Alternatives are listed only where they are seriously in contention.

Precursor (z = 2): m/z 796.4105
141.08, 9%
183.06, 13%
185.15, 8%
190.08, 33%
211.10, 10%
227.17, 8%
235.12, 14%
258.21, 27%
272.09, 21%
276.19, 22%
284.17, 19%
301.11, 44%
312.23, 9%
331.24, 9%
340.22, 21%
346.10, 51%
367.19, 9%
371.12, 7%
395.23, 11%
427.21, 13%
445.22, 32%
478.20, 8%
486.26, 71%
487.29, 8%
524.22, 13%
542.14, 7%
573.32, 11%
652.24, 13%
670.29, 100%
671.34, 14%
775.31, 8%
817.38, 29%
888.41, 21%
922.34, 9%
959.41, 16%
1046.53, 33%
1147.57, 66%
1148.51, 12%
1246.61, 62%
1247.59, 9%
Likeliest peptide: C(+57.02)K(+57.02)VTSAAFPSPIEK
Confidence: 40%
Other possibilities: (+57.02)-C(+57.02)KVTSAAFPSPIEK, probability 35%
Neutral mass: 1590.806 Da
Explained peaks, taking the likeliest candidate:
141.08, 9% ?
183.06, 13% ?
185.15, 8% ?
190.08, 33% ?
211.10, 10% ?
227.17, 8% ?
235.12, 14% ?
258.21, 27% ?
272.09, 21% ?
276.19, 22% y2
284.17, 19% ?
301.11, 44% ?
312.23, 9% ?
331.24, 9% ?
340.22, 21% ?
346.10, 51% b2
367.19, 9% ?
371.12, 7% y3-H2O
395.23, 11% ?
427.21, 13% b3-H2O
445.22, 32% b3
478.20, 8% ?
486.26, 71% y4
487.29, 8% y4 isotope
524.22, 13% y10(2+)
542.14, 7% ?
573.32, 11% y5
652.24, 13% y6-H2O
670.29, 100% y6
671.34, 14% y6 isotope
775.31, 8% b7
817.38, 29% y7
888.41, 21% y8
922.34, 9% b8
959.41, 16% y9
1046.53, 33% y10
1147.57, 66% y11
1148.51, 12% y11 isotope
1246.61, 62% y12
1247.59, 9% y12 isotope

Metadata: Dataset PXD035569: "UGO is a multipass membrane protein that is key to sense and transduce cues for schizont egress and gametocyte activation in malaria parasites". The sample comes from Plasmodium berghei ANKA. Co-immunoprecipitation from purified gametocytes, on-bead trypsin digestion; nanoLC (Easy nLC1200) ESI-MS/MS on Orbitrap Fusion Lumos, data-dependent acquisition, MS1 at 120000 resolution, 3 s cycle. Conditions of this sample: strain: ANKA; material: purified gametocytes; extract: co-immunoprecipitation, on-bead trypsin digest. Peptides were produced with trypsin as the protease. Acquisition instrument: Orbitrap Fusion Lumos. The fragment scans are low resolution (about ±0.5 m/z).